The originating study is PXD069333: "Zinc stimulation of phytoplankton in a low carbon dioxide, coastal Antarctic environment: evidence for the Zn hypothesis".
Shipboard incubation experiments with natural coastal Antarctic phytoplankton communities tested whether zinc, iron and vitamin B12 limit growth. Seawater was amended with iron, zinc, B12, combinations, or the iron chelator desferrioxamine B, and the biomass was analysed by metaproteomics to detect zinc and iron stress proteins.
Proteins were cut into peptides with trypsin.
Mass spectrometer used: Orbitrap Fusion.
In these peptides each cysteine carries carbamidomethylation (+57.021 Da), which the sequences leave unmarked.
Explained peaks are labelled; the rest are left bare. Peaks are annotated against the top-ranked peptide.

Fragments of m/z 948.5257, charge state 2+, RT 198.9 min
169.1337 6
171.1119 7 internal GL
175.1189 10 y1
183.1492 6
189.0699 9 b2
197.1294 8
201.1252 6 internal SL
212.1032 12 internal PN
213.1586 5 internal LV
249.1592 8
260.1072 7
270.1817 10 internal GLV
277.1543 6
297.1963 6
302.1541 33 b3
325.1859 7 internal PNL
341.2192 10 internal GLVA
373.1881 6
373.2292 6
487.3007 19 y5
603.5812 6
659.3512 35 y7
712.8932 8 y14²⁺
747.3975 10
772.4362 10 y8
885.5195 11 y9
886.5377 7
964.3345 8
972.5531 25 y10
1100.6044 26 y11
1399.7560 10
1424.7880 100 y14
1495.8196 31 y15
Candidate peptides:
  MGLVAPNLQSLIGDAVAAR [99%]
Formula: C82H142N24O25S
Intensity explained: 79%
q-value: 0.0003
Measured neutral mass: 1895.037 Da
Order not fixed by the main ion series: M1-G2, P6-L8, G13-D14, A15-A18